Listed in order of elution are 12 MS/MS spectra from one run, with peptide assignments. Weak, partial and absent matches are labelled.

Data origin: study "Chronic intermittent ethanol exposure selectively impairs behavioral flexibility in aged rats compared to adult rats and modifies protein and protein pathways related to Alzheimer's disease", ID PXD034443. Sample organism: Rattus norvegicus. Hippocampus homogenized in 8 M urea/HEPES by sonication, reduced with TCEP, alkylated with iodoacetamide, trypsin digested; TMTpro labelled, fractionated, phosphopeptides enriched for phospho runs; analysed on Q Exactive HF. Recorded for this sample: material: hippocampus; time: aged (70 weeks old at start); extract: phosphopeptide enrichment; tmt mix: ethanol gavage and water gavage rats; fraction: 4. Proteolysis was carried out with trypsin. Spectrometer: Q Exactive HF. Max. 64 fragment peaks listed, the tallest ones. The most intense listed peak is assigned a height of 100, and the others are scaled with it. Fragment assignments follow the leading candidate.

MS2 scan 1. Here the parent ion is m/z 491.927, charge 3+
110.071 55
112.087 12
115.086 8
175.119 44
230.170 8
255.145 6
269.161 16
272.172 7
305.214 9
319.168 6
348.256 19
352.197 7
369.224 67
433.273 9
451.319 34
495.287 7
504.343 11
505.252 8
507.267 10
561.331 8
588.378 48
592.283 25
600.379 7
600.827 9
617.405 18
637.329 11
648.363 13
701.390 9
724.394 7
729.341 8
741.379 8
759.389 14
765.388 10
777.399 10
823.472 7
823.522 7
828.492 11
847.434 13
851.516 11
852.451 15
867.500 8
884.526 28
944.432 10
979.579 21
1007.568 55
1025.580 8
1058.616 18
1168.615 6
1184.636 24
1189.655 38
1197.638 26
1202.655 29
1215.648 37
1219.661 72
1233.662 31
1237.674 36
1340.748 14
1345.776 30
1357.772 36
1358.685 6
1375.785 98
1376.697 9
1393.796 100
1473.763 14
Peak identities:
369.224  y(3)
110.071  H immonium
1007.568  b(7)-H3PO4
175.119  y(1)
617.405  b(3)
759.389  y(7)-H3PO4
1473.763  prec
112.087  R-NH3 immonium
851.516  b(5)
305.214  intact tag
600.379  b(3)-NH3
823.522  a(5)
352.197  y(3)-NH3
272.172  y(2)
255.145  y(2)-NH3
Top candidate: [+304.2071]-VGRPHSS[+79.9663]PPR 85%; else [+304.2071]-VGRPHS[+79.9663]SPPR 10%
Localization is not certain.
Mods: a TMTpro tag on the N-terminus and phosphorylation on S7 | Explained intensity: 24% | Observed mass: 1472.759 Da

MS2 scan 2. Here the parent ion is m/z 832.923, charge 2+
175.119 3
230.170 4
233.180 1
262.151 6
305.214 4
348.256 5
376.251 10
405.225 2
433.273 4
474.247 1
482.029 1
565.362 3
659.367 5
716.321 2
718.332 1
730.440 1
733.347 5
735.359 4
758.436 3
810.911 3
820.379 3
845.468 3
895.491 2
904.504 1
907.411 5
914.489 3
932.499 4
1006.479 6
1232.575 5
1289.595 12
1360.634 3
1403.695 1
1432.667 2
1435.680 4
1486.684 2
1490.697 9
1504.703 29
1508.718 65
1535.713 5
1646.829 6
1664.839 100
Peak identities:
1664.839  prec
1289.595  y(13)
376.251  b(1)
262.151  y(2)
1006.479  y(10)
348.256  a(1)
733.347  y(7)
1232.575  y(12)
907.411  y(9)
659.367  b(4)
433.273  b(2)
932.499  b(7)
305.214  intact tag
758.436  b(5)
175.119  y(1)
820.379  y(8)
845.468  b(6)
914.489  b(7)-H2O
716.321  y(7)-NH3
904.504  a(7)
1403.695  b(12)
730.440  a(5)
Top candidate: [+304.2071]-AGPEVSSPGTSESR 99%
Mods: a TMTpro tag on the N-terminus | Explained intensity: 57% | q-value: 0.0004 | Observed mass: 1663.831 Da

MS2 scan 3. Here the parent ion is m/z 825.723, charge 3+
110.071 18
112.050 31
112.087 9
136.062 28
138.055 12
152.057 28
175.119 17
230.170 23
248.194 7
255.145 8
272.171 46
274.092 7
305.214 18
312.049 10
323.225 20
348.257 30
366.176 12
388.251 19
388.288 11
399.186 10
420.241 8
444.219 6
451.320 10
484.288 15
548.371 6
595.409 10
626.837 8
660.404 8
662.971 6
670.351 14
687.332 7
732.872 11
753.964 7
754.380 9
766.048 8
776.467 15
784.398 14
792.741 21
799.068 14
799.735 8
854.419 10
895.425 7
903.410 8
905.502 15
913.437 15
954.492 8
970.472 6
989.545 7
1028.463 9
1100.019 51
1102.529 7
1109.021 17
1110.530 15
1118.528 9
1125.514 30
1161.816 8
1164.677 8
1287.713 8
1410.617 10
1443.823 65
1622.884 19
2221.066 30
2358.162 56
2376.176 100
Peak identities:
272.171  y(2)
1125.514  y(10)
305.214  intact tag
175.119  y(1)
484.288  b(3)++
913.437  y(8)
670.351  y(6)
784.398  y(7)
732.872  b(8)-H3PO4++
854.419  b(10)-H3PO4++
1410.617  y(13)-H3PO4
399.186  internal PATE
112.087  R-NH3 immonium
1028.463  y(9)
903.410  b(10)++
255.145  y(2)-NH3
626.837  b(6)-H3PO4++
420.241  b(1)
895.425  y(8)-H2O
Top candidate: [+304.2071]-DK[+304.2071]DSS[+79.9663]EPDENPATEPR 55%; else [+304.2071]-DK[+304.2071]DS[+79.9663]SEPDENPATEPR 45%
Localization is not certain.
Observed mass: 2474.147 Da

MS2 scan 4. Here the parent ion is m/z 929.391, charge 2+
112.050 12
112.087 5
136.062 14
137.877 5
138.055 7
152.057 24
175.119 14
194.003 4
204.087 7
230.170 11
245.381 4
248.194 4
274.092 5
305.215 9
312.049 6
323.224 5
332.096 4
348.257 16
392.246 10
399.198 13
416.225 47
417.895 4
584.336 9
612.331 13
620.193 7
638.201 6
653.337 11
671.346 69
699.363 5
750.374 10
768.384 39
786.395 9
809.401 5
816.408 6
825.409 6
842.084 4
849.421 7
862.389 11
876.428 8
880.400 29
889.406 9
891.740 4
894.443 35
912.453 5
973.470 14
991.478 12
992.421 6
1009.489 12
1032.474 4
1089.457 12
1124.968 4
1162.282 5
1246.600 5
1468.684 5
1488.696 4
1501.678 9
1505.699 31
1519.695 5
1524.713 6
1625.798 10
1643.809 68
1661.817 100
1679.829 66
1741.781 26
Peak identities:
671.346  y(7)
416.225  y(4)
768.384  b(5)-H3PO4
894.443  y(10)-H3PO4
880.400  prec-H3PO4++
175.119  y(1)
612.331  b(3)
399.198  y(4)-NH3
1089.457  b(8)-H3PO4
653.337  y(7)-H2O
392.246  b(1)
584.336  a(3)
305.215  intact tag
992.421  y(10)
699.363  b(4)
112.087  R-NH3 immonium
Top candidate: [+304.2071]-SGYSS[+79.9663]PGS[+79.9663]PGTPGSR 95%
Mods: a TMTpro tag on the N-terminus, phosphorylation on S5 and phosphorylation on S8 | Explained intensity: 35% | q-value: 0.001 | Observed mass: 1856.767 Da

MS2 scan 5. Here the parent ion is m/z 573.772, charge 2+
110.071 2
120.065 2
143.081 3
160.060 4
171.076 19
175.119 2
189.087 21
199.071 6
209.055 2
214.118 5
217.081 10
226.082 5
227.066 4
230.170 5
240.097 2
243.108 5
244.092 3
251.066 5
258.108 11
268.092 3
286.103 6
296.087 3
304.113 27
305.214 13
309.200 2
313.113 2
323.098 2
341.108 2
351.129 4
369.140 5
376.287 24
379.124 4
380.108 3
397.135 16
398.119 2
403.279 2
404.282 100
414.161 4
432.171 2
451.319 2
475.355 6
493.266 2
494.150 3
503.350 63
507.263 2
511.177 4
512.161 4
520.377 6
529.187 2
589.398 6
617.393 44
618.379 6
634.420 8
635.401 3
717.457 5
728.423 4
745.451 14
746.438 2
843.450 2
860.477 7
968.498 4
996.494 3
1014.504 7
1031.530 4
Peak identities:
404.282  b(1)
503.350  b(2)
617.393  b(3)
304.113  y(3)-H3PO4
376.287  a(1)
189.087  y(2)-H3PO4
745.451  b(4)
305.214  intact tag
860.477  b(5)
589.398  a(3)
475.355  a(2)
717.457  a(4)
214.118  internal VN
243.108  internal NQ
728.423  b(4)-NH3
244.092  internal QD
432.171  y(4)-H3PO4
120.065  y(1)
843.450  b(5)-NH3
Top candidate: [+304.2071]-VVNQDS[+79.9663]T 95%
Mods: a TMTpro tag on the N-terminus and phosphorylation on S6 | Explained intensity: 64% | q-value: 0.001 | Observed mass: 1145.529 Da

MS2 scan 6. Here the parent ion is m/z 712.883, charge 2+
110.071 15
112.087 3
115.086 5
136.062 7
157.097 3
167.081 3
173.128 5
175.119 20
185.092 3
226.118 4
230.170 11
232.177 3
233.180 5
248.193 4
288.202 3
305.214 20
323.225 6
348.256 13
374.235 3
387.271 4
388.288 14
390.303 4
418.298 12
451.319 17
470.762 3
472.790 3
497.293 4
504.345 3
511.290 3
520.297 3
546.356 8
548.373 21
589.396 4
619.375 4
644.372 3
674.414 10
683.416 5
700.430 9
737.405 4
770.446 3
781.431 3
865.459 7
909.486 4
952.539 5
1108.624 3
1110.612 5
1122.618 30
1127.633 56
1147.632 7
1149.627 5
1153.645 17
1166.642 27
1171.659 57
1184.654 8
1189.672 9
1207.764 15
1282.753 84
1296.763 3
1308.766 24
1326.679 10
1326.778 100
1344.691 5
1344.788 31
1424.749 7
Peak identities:
305.214  intact tag
175.119  y(1)
110.071  H immonium
418.298  b(1)
546.356  b(2)
1424.749  prec
683.416  b(3)
909.486  y(8)-H3PO4
390.303  a(1)
387.271  y(3)
520.297  b(7)-H3PO4++
112.087  R-NH3 immonium
770.446  b(4)
781.431  y(7)-H3PO4
470.762  b(6)-H3PO4++
644.372  y(6)-H3PO4
288.202  y(2)
Top candidate: [+304.2071]-LQHSTS[+79.9663]VLR 50%; else [+304.2071]-LQHST[+79.9663]SVLR 35%
Localization is not certain.
Observed mass: 1423.751 Da

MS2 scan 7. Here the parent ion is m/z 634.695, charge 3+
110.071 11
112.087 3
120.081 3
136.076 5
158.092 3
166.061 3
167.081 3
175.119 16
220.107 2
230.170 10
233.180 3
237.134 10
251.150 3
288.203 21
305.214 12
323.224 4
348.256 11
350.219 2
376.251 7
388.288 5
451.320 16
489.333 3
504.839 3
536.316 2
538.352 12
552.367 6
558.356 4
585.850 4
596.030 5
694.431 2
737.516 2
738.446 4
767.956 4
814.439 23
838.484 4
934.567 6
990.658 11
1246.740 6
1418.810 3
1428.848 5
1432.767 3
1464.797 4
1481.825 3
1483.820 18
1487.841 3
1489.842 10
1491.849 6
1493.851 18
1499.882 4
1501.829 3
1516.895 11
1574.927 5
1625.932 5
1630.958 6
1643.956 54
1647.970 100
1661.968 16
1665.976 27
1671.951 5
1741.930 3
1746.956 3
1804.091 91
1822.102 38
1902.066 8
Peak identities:
814.439  y(8)
288.203  y(2)
175.119  y(1)
305.214  intact tag
990.658  b(4)-H3PO4
1516.895  b(10)-H3PO4
348.256  a(1)
1902.066  prec
376.251  b(1)
1246.740  y(9)
1428.848  y(11)-H3PO4
558.356  b(3)-H3PO4
489.333  b(2)
158.092  y(1)-NH3
112.087  R-NH3 immonium
694.431  b(9)-H3PO4++
Top candidate: [+304.2071]-ALS[+79.9663]K[+304.2071]PGTAAELR 99%
Mods: a TMTpro tag on the N-terminus, phosphorylation on S3 and a TMTpro tag on K4 | Explained intensity: 21% | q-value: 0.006 | Observed mass: 1901.063 Da

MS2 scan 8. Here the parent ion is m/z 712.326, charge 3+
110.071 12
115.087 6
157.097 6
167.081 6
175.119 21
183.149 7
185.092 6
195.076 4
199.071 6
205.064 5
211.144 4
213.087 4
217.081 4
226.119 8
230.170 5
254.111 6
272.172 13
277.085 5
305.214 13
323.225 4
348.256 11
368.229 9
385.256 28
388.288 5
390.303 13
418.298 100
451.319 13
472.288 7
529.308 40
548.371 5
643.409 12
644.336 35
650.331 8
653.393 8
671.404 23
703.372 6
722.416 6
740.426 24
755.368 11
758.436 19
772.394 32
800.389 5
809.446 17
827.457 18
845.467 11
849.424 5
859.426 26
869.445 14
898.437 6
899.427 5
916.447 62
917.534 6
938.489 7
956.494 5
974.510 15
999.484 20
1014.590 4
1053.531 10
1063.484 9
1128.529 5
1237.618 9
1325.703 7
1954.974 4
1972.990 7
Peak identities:
418.298  b(1)
916.447  y(9)
529.308  y(5)
644.336  y(6)
772.394  y(7)
385.256  y(3)
859.426  y(8)
671.404  b(4)-H3PO4
175.119  y(1)
999.484  y(10)-CH4SO
758.436  b(5)-H3PO4
974.510  b(7)-H3PO4
305.214  intact tag
390.303  a(1)
755.368  y(7)-NH3
845.467  b(6)-H3PO4
368.229  y(3)-NH3
1063.484  y(10)
472.288  y(4)
183.149  internal PL-CO
167.081  internal SP-H2O
199.071  internal SE-H2O
185.092  internal SP
898.437  y(9)-H2O
157.097  internal SP-CO
205.064  internal M[+15.9949]G
899.427  y(9)-NH3
1128.529  y(11)-CH4SO
277.085  internal EM[+15.9949]
217.081  internal SE
211.144  internal PL
Top candidate: [+304.2071]-LPS[+79.9663]SSSEM[+15.9949]GSQDGSPLR 30%; else [+304.2071]-LPSS[+79.9663]SSEM[+15.9949]GSQDGSPLR 25%; else [+304.2071]-LPSSS[+79.9663]SEM[+15.9949]GSQDGSPLR 25%; else [+304.2071]-LPSSSS[+79.9663]EM[+15.9949]GSQDGSPLR 20%
Localization is not certain.
Observed mass: 2133.956 Da

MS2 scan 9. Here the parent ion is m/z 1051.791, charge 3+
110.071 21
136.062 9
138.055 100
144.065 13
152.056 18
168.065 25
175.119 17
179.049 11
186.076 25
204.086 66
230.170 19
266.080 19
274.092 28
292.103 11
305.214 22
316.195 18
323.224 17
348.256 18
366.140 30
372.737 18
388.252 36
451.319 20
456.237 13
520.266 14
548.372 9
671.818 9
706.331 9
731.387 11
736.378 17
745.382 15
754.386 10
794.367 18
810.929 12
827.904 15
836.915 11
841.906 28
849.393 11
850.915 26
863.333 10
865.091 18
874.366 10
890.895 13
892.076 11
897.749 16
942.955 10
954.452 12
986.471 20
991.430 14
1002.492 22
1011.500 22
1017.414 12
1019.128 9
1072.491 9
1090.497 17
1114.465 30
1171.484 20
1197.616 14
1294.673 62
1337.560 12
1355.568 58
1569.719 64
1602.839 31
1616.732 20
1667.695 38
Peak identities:
1569.719  y(15)
1355.568  y(13)
1667.695  b(12)-H2O
1114.465  y(10)
850.915  b(13)-H3PO4++
305.214  intact tag
110.071  H immonium
1171.484  y(11)
266.080  y(2)
316.195  b(3)-H3PO4++
372.737  b(4)-H3PO4++
794.367  b(12)-H3PO4++
520.266  b(6)-H3PO4++
991.430  b(5)-H2O
456.237  b(5)-H3PO4++
890.895  b(13)-H2O++
1337.560  y(13)-H2O
1017.414  y(9)
179.049  y(1)
863.333  y(7)
942.955  b(15)-H3PO4++
1019.128  prec-H3PO4+++
671.818  b(9)-H3PO4++
Top candidate: [+304.2071]-S[+79.9663]RTLS[+79.9663]QSSESGTLPSGPPGHTMEVSC[+57.0215] 85%; else [+304.2071]-SRT[+79.9663]LS[+79.9663]QSSESGTLPSGPPGHTMEVSC[+57.0215] 10%
Localization is not certain.
Mods: a TMTpro tag on the N-terminus, phosphorylation on S1, phosphorylation on S5 and carbamidomethylation on C26 | Explained intensity: 35% | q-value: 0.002 | Observed mass: 3152.351 Da

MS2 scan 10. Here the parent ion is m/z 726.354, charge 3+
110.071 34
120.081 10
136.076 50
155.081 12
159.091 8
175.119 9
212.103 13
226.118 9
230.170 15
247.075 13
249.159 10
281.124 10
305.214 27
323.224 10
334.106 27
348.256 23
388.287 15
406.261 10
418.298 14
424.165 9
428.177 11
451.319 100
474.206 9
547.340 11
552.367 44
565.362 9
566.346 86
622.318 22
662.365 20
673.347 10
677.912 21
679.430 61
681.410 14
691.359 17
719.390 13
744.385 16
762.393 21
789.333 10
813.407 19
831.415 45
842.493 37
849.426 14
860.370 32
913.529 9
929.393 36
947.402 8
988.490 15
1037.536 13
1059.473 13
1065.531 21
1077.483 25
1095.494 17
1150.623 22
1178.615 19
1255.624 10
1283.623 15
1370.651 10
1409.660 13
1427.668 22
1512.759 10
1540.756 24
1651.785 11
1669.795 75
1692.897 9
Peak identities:
451.319  y(1)
566.346  y(2)
679.430  y(3)
136.076  Y immonium
842.493  y(4)
929.393  b(6)-H2O
860.370  b(5)
334.106  internal SMD
305.214  intact tag
762.393  b(5)-H3PO4
1095.494  b(8)-H3PO4
691.359  b(4)-H3PO4
849.426  b(6)-H3PO4
789.333  b(4)
406.261  b(1)
913.529  y(5)
947.402  b(6)
Top candidate: [+304.2071]-TS[+79.9663]SEASMDAAYLDK[+304.2071] 50%; else [+304.2071]-TSS[+79.9663]EASMDAAYLDK[+304.2071] 40%
Localization is not certain.
Observed mass: 2176.040 Da

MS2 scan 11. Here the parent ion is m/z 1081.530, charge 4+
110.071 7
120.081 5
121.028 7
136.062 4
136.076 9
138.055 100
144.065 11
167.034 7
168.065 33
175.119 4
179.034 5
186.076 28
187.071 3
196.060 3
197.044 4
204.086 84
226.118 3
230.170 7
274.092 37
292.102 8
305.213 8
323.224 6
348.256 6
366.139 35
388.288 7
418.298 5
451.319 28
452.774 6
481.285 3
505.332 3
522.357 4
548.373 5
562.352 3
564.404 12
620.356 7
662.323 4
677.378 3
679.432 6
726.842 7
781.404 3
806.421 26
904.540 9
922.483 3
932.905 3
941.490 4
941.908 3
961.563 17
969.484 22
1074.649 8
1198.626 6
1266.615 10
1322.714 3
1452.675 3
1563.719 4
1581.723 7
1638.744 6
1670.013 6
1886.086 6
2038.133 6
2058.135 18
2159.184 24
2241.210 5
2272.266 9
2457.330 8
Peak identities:
451.319  y(1)
806.421  b(5)
2159.184  y(14)
969.484  b(6)
2058.135  y(13)
961.563  y(6)
564.404  y(2)
1266.615  b(9)-H3PO4
136.076  Y immonium
904.540  y(5)
2272.266  y(15)
1074.649  y(7)
305.213  intact tag
620.356  b(3)
1581.723  b(12)-H3PO4
1670.013  y(9)
452.774  y(5)++
1886.086  y(11)
679.432  y(3)
1638.744  b(13)-H3PO4
418.298  b(1)
941.490  a(6)
1452.675  b(11)-H3PO4
481.285  y(6)++
677.378  b(4)
505.332  b(2)
Top candidate: [+304.2071]-LSDGEYIS[+79.9663]DGEEGEDAITGDTDK[+304.2071]YLGPQDLK[+304.2071] 99%
Mods: a TMTpro tag on the N-terminus, phosphorylation on S8, a TMTpro tag on K23 and a TMTpro tag on K31 | Explained intensity: 35% | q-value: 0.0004 | Observed mass: 4322.091 Da

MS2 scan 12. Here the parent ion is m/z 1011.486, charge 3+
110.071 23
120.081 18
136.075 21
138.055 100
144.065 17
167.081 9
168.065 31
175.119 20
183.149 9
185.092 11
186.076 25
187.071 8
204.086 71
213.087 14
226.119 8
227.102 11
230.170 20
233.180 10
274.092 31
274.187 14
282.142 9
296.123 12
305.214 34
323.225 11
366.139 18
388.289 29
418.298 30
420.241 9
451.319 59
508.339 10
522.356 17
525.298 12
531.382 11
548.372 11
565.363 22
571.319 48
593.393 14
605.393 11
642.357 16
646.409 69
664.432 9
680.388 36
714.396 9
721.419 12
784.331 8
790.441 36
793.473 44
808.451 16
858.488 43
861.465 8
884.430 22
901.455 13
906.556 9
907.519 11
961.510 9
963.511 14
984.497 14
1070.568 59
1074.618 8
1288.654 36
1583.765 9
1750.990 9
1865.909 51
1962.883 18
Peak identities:
646.409  b(3)
1070.568  b(7)
571.319  y(5)
858.488  b(5)
1288.654  y(12)
305.214  intact tag
418.298  b(1)
884.430  y(17)-H3PO4++
175.119  y(1)
1962.883  y(18)
120.081  F immonium
642.357  y(6)
274.187  y(2)
531.382  b(2)
282.142  internal PPS
961.510  y(9)
1583.765  y(15)-H3PO4
784.331  y(14)-NH3++
Top candidate: [+304.2071]-ILDPDPDPPSPES[+79.9663]PTETFAAPAEVR 75%; else [+304.2071]-ILDPDPDPPS[+79.9663]PESPTETFAAPAEVR 25%
Localization is not certain.
Observed mass: 3031.436 Da